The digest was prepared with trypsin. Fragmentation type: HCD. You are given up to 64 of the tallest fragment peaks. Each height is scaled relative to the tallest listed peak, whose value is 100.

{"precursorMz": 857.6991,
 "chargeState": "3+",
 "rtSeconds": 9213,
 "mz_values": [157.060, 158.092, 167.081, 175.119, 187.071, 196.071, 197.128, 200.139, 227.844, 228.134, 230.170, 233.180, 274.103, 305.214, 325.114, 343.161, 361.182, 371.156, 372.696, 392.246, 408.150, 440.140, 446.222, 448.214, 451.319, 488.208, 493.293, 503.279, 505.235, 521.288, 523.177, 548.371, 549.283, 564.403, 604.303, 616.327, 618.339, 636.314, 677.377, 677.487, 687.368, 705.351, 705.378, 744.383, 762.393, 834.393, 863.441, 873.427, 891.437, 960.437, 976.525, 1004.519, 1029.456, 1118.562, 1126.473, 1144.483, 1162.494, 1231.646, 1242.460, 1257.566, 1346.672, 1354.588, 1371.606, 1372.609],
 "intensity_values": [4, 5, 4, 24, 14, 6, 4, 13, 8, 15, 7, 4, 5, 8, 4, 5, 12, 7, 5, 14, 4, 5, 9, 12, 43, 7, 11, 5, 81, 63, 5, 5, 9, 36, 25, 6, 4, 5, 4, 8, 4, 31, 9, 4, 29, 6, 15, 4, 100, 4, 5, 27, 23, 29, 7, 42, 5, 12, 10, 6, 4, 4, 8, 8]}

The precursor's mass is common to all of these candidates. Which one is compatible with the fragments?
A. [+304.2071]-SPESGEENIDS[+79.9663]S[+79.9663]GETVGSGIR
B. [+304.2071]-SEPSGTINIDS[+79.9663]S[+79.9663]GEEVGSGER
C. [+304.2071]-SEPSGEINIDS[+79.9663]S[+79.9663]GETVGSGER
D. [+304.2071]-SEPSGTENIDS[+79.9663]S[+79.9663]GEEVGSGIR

[+304.2071]-SEPSGEINIDS[+79.9663]S[+79.9663]GETVGSGER (C). Looking at matched b and y ions, we get 6 for A, 12 for B, 17 for C and 7 for D.

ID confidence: secure, 99%
Ions assigned: {"175.119": "y1", "361.182": "y3", "448.214": "y4", "505.235": "y5", "604.303": "y6", "705.351": "y7", "834.393": "y8", "392.246": "b1", "521.288": "b2", "618.339": "b3", "705.378": "b4", "762.393": "b5", "891.437": "b6", "1004.519": "b7", "1118.562": "b8", "1231.646": "b9", "1346.672": "b10", "158.092": "y1-NH3", "488.208": "y5-NH3", "960.437": "y10-H3PO4", "1242.460": "y12-H3PO4", "503.279": "b2-H2O", "687.368": "b4-H2O", "744.383": "b5-H2O", "873.427": "b6-H2O", "493.293": "a2", "677.377": "a4", "863.441": "a6", "976.525": "a7", "187.071": "internal GE", "200.139": "internal IN-CO", "228.134": "internal IN", "274.103": "internal SGE", "343.161": "internal NID", "371.156": "internal EPSG", "305.214": "cleaved tag"}